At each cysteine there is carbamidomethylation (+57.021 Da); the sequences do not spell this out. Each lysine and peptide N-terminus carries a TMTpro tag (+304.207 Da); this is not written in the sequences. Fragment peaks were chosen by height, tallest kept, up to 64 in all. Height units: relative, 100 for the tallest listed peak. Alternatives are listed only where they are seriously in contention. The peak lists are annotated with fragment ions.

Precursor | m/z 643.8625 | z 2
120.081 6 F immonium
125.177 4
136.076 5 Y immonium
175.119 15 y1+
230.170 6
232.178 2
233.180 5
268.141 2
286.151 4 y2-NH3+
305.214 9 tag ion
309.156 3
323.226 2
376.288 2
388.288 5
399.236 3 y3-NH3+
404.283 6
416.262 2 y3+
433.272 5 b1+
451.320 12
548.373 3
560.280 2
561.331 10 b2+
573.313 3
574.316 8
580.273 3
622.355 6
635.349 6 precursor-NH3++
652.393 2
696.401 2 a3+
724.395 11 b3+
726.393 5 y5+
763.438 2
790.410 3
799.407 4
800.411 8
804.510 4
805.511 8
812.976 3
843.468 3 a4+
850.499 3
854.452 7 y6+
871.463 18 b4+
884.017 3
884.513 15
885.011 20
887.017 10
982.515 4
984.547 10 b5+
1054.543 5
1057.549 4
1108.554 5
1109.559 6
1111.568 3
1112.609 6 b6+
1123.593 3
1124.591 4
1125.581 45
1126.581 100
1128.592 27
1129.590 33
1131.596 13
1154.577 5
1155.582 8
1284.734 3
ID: QQYFIQR
Posterior probability: 0.99
Mods: only the fixed ones
Precursor error: +0.1 ppm
Intensity explained: 23%
Bonds covered: 6 of 6
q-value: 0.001
From protein: Ubiquitin-protein ligase E3C (Ube3c, Q80U95)
Neutral mass: 1285.710 Da
Residues the ladder does not order: none

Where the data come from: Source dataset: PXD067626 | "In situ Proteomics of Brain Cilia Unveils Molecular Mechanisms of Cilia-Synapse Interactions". The material is from Mus musculus. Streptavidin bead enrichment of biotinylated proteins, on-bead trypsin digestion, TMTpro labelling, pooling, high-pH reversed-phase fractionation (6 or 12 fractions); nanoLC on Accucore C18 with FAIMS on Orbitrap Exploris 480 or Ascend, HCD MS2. Sample conditions: extract: streptavidin-enriched biotinylated proteins; fraction: fraction 8. The protein sample was treated with trypsin for digestion. Fragmentation technique: HCD.